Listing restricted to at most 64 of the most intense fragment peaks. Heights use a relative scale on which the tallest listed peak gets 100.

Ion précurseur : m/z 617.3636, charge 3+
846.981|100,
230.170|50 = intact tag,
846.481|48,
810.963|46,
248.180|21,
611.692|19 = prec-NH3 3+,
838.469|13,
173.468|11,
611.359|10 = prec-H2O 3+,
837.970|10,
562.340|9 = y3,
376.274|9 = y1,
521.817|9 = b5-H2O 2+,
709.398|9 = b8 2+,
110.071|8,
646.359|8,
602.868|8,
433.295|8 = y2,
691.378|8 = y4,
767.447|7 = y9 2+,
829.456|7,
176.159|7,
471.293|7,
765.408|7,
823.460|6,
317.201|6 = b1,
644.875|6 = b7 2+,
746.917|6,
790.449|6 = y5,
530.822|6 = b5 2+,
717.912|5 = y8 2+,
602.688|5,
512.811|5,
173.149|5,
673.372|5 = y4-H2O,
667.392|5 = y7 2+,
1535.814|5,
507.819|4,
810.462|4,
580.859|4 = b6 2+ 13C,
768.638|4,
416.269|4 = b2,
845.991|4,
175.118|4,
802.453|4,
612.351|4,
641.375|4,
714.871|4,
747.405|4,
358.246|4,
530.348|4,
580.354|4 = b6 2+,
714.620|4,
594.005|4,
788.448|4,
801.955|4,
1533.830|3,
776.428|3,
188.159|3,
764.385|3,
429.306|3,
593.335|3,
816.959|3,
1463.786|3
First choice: [TMT6plex]-SVTE[Carbamidomethyl]K[TMT6plex]VEEGK[TMT6plex]
Confidence: likely, 75%
Also possible: n/a

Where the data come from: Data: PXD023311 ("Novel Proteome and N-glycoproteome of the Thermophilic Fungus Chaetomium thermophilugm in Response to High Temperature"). In terms of species, the sample is from Thermochaetoides thermophila. The sample: strain: CGMCC 3.17990; material: mycelium; medium: CCM medium; time: 3 days growth; temperature: 30, 50 and 55 °C mixed in one TMT set; fraction: 11. Enzyme: trypsin. Instrument: Q Exactive Plus; fragmentation: HCD.